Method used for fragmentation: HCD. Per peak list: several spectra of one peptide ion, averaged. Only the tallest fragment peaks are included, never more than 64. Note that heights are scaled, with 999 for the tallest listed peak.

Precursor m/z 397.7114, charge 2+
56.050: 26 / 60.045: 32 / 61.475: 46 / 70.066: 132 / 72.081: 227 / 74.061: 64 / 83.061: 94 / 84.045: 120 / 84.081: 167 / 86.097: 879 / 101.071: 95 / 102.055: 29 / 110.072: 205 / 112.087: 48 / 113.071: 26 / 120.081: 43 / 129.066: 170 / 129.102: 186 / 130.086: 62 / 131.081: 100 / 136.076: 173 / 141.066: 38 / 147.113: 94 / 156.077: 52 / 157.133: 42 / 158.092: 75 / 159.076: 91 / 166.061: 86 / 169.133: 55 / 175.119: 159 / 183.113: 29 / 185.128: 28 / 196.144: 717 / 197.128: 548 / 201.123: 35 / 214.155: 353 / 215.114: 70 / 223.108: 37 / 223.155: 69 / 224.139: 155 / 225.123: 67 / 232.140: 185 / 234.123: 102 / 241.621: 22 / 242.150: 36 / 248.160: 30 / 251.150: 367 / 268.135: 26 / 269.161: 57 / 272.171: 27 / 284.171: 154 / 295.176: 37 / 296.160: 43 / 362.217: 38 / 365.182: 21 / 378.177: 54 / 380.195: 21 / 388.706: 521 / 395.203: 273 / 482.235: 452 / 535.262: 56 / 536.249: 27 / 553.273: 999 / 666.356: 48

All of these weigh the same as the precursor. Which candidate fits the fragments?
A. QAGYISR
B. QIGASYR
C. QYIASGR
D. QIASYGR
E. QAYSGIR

Result: D, QIASYGR.

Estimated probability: 99%
Interpreted peaks: immonium S = 60.045, immonium Q-NH3 = 84.045, immonium L/I = 86.097, a1 = 101.071, immonium R-NH3 = 112.087, int(AS-CO) = 131.081, immonium Y = 136.076, int(AS-H2O) = 141.066, int(IA-CO) = 157.133, y1-NH3 = 158.092, int(AS) = 159.076, y1 = 175.119, int(IA) = 185.128, a2 = 214.155, y2-NH3 = 215.114, b2-H2O = 224.139, b2-NH3 = 225.123, y2 = 232.140, y4++ = 241.621, b2 = 242.150, y5-H2O++ = 268.135, b3-H2O = 295.176, b3-NH3 = 296.160, y3-NH3 = 378.177, p-H2O++ = 388.706, y3 = 395.203, y4 = 482.235, y5-H2O = 535.262, y5-NH3 = 536.249, y5 = 553.273, y6 = 666.356